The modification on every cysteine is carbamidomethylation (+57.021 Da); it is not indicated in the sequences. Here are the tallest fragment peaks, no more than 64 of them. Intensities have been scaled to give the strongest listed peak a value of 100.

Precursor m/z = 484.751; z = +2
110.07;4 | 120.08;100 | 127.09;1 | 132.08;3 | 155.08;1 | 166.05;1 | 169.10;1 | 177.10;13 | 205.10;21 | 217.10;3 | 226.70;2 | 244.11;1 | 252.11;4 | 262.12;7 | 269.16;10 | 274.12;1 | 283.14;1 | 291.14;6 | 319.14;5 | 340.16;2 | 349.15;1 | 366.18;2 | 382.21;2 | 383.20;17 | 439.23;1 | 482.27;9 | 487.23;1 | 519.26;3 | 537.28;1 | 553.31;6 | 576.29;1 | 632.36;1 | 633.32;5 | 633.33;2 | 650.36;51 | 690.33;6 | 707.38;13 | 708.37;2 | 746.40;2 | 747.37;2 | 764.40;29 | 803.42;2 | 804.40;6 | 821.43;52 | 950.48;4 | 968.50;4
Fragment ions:
| m/z | ion |
|---|---|
| 269.16 | y(2) |
| 383.20 | y(3) |
| 482.27 | y(4) |
| 553.31 | y(5) |
| 650.36 | y(6) |
| 707.38 | y(7) |
| 764.40 | y(8) |
| 821.43 | y(9) |
| 205.10 | b(2) |
| 262.12 | b(3) |
| 319.14 | b(4) |
| 487.23 | b(6) |
| 366.18 | y(3)-NH3 |
| 633.33 | y(6)-NH3 |
| 747.37 | y(8)-NH3 |
| 804.40 | y(9)-NH3 |
| 244.11 | b(3)-H2O |
| 177.10 | a(2) |
| 291.14 | a(4) |
| 968.50 | p |
| 127.09 | internal-GP-CO |
| 155.08 | internal-GP |
| 169.10 | internal-PA |
| 252.11 | internal-NH |
| 283.14 | internal-GGPA |
| 382.21 | internal-PAVN |
| 519.26 | internal-PAVNH |
| 110.07 | imm(H) |
| 120.08 | imm(F) |
Likeliest peptide: FGGGPAVNHL
Conf.: firm
Mods: none; Molecular formula: C44H65N13O12; Explained intensity: 91%; Cleavages seen: 8 of 9; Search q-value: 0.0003; Protein: Ubiquitin carboxyl-terminal hydrolase 20 (USP20, Q9Y2K6); Location: 768-777; Peptide ends: one end was not made by the enzyme; Order not fixed by the main ion series: H9-L10

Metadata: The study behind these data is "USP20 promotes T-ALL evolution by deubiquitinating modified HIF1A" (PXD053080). This one is from Homo sapiens. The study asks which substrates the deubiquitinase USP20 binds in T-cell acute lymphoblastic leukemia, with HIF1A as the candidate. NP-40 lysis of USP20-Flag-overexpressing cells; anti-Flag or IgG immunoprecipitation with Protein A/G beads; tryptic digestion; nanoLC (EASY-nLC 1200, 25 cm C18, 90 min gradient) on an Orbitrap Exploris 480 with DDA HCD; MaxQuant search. Experimental condition: material: cell lysate immunoprecipitate; genotype: USP20-Flag overexpression; treatment: anti-Flag (USP20-Flag) pull-down. enzyme=trypsin. The instrument in this experiment was Orbitrap Exploris 480. Peaks come from MaxQuant's processed lists, in which most multiply charged fragments are given as 1+.